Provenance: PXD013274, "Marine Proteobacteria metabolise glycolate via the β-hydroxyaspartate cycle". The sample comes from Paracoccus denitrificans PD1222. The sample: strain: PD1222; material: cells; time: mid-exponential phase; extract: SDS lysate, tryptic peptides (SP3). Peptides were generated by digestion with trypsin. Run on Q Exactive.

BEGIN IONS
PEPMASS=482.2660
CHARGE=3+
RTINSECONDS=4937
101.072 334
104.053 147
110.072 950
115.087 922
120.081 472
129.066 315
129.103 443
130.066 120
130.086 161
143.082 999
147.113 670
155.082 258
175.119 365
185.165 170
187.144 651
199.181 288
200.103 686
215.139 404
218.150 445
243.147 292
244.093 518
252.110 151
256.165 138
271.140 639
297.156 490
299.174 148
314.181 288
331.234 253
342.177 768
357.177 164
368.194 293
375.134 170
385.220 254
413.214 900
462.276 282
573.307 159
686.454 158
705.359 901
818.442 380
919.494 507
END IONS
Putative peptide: AAAGAAITLDQMLAK [strong]
Modifications: none
Precursor error: +0.4 ppm
Bonds covered: 11 of 14
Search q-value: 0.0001
From protein: Translation initiation factor IF-2 (infB, A1B587)
Protein positions: 624-638
Protein's organism: Paracoccus denitrificans
Stretches of unproven order: A3-G4, D10-Q11
Matched peaks: y1 (147.113), y2 (218.150), y3 (331.234), y4 (462.276), y6 (705.359), y7 (818.442), y8 (919.494), b2 (143.082), b4 (271.140), b5 (342.177), b6 (413.214), y1-H2O (129.103), y1-NH3 (130.086), y5-NH3 (573.307), a2 (115.087), a4 (243.147), a5 (314.181), a6 (385.220), internal AG (129.066), internal IT-CO (187.144), internal AAG (200.103), internal IT (215.139), internal DQ (244.093), internal AAI (256.165), internal LDQ (357.177), internal DQM (375.134), imm. Q (101.072), imm. M (104.053)